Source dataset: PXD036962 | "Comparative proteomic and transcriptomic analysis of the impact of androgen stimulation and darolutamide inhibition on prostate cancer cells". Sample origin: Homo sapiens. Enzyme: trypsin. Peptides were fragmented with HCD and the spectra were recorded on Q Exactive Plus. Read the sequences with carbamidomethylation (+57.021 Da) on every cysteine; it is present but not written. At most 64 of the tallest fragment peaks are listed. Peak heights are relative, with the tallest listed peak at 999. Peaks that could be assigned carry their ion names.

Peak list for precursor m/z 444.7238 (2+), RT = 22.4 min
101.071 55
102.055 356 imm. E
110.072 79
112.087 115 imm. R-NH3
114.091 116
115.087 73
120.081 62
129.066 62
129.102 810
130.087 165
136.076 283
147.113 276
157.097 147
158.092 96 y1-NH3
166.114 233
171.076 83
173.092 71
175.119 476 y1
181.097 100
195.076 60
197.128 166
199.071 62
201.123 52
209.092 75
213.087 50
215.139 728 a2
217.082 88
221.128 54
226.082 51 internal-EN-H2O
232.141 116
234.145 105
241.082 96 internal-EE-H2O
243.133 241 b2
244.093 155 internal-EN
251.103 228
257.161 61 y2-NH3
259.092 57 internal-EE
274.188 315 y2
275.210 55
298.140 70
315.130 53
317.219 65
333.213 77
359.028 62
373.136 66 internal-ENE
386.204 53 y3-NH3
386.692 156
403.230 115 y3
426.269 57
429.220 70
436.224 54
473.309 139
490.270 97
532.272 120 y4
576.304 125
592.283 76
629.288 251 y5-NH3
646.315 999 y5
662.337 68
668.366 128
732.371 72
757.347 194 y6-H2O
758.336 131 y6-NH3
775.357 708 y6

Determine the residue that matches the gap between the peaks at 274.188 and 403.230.
They sit 129.042 apart, and that matches glutamate (E) (residue mass 129.043).

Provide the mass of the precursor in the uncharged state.
First m/z − 1.00728, then × 2: 887.433 Da.

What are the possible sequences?
IENEEVR - 99%

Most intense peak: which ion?
m/z: 646.315 | Ion: y5 | Description: the last 5 residues (NEEVR), charge 1+